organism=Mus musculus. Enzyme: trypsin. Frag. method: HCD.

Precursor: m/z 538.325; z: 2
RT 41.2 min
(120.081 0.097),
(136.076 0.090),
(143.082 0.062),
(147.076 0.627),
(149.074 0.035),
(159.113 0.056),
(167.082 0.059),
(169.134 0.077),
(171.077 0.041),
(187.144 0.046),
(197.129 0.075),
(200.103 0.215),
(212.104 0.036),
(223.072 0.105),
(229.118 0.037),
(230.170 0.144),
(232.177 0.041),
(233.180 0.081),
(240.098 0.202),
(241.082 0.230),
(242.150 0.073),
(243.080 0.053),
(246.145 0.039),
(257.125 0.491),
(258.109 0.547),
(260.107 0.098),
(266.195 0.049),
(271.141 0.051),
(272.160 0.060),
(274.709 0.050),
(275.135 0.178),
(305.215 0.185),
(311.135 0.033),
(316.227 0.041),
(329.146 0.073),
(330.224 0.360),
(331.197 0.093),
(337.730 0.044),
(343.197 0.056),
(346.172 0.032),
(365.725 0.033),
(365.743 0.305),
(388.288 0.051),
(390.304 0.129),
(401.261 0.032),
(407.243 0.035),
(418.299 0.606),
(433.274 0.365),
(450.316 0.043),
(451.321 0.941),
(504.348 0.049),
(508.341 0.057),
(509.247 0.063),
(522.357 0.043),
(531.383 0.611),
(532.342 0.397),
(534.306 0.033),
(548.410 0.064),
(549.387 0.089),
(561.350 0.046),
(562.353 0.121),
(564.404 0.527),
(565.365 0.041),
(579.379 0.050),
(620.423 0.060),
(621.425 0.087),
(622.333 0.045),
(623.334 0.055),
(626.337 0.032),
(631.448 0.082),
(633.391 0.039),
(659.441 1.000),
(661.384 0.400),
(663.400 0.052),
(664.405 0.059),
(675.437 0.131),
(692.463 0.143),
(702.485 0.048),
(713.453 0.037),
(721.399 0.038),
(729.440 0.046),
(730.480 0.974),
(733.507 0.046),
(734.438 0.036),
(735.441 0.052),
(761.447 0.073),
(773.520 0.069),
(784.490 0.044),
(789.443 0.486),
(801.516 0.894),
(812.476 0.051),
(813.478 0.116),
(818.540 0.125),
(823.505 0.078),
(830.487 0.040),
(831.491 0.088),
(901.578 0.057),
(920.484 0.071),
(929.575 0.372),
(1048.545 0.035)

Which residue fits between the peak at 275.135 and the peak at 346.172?
Observed 71.037, residue mass 71.037, matched to alanine (A).

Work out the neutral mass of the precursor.
Taking the proton mass 1.00728 off the m/z and then multiplying by 2 gives 1074.635 Da.

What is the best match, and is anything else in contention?
(+304.21)-LLQAAQQ (near certain, 99%)

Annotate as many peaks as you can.
y1 147.076; y2-H2O 257.125; y2-NH3 258.109; int. QAA 271.141; y2 275.135; whole tag 305.215; y3-NH3 329.146; y3 346.172; a1 390.304; b1 418.299; b2 531.383; a3 631.448; b3 659.441; a4 702.485; b4-NH3 713.453; b4 730.480; a5 773.520; b5-NH3 784.490; b5 801.516; a6 901.578; b6 929.575

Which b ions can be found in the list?
b1, b2, b3, b4, b5 and b6.

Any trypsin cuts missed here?
The peptide contains none.

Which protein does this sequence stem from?
Transformation/transcription domain-associated protein (Trrap, Q80YV3), residues 1632 to 1638 (other genes whose proteins hold it: 1).